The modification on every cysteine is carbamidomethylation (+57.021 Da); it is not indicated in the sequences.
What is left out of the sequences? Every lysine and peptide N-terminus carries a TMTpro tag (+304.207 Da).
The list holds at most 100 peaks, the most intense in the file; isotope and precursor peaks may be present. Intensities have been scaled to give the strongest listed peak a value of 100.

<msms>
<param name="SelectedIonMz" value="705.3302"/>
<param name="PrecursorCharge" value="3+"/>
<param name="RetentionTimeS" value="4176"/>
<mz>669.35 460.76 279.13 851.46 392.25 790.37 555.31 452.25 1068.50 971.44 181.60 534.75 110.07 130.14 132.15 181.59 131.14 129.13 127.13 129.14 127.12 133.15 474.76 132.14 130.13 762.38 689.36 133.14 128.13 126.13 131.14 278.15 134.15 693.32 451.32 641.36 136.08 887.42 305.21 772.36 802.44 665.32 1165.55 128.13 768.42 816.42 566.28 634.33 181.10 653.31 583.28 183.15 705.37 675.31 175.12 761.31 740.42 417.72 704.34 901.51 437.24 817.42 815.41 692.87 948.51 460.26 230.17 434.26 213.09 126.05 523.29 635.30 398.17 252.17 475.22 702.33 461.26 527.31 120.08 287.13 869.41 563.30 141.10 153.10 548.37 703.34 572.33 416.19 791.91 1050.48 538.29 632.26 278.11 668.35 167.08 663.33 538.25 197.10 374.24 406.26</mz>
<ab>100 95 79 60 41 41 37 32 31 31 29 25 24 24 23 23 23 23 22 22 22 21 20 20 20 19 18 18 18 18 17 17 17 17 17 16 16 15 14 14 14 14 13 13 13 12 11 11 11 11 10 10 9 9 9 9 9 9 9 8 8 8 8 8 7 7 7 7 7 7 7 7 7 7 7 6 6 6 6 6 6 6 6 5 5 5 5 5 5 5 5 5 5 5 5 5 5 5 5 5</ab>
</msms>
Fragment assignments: 279.13 y2 +PY; 416.19 y3 +H; 632.26 y5 +ES; 761.31 y6 +E; 971.44 y8 +PI; 1068.50 y9 +P; 534.75 y9++; 1165.55 y10 +P; 583.28 y10++; 392.25 b1 +S; 555.31 b2 +Y; 669.35 b3 +N; 768.42 b4 +V; 1050.48 y9-H2O; 851.46 b5-H3PO4; 948.51 b6-H3PO4; 527.31 a2; 641.36 a3; 740.42 a4; 278.11 internal YN; 437.24 internal PPIE; 566.28 internal PPIEE; 653.31 internal PPIEES; 663.33 internal PPPIEE; 693.32 internal PIEESH; 110.07 immonium H; 136.08 immonium Y; 305.21 tag ion; 126.13 tag reporter; 127.12 tag reporter; 127.13 tag reporter; 128.13 tag reporter; 128.13 tag reporter; 129.13 tag reporter; 129.14 tag reporter; 130.13 tag reporter; 130.14 tag reporter; 131.14 tag reporter; 131.14 tag reporter; 132.14 tag reporter; 132.15 tag reporter; 133.14 tag reporter; 133.15 tag reporter; 134.15 tag reporter
Suggested sequence: SYNVT(ph)PPPIEESHPY
How sure: 0.99
Competing matches: none
Chemical formula: C87[13C]7H138N19[15N]2O32P; Calculated monoisotopic mass: 2112.9730 Da; Precursor error: -2.0 ppm; Cleavages seen: 11 of 14; Residues the ladder does not order: P8-I9, E11-S12, P14-Y15

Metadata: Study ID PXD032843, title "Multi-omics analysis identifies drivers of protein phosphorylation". Sampled organism(s): Mus musculus. Recorded for this sample: strain: Collaborative Cross strains (mixed in multiplex); material: heart; treatment: fasted 6 hours; extract: Fe-NTA phosphopeptide enrichment; multiplexed samples: male and female mice of 58 Collaborative Cross strains plus pooled reference. The proteins underwent trypsin digestion. Fragmentation mode: HCD.